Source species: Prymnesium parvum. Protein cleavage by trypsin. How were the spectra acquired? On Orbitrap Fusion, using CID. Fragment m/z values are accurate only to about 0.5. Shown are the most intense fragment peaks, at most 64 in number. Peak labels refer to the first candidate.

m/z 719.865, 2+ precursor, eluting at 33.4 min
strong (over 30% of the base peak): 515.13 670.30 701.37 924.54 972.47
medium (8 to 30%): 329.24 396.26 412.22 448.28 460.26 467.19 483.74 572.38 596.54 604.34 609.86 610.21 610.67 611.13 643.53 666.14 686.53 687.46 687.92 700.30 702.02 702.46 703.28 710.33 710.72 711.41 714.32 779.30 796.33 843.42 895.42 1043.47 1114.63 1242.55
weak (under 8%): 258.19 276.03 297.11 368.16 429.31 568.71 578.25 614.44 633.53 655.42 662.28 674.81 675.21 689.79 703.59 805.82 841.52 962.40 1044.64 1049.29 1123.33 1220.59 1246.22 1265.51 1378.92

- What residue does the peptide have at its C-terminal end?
  R, that is, arginine.

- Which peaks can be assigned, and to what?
  276.03 [y2 +TR]; 515.13 [y5 +PAA]; 643.53 [y6 +Q]; 714.32 [y7 +A]; 843.42 [y8 +E]; 972.47 [y9 +E]; 1043.47 [y10 +A]; 1114.63 [y11 +A]; 1242.55 [y12 +Q]; 670.30 [y13(2+) +P]; 396.26 [b4]; 467.19 [b5 +A]; 596.54 [b6 +E]; 796.33 [b8 +EA]; 924.54 [b9 +Q]; 258.19 [y2-H2O]; 329.24 [y3-H2O]; 578.25 [b6-H2O]; 779.30 [b8-NH3]; 297.11 [a3]; 368.16 [a4]; 710.72 [p-H2O(2+)]; 1044.64 [y10 M+1]

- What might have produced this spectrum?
  VPQAAEEAQPAATR, high

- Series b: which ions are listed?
  b4, b5, b6, b8 and b9.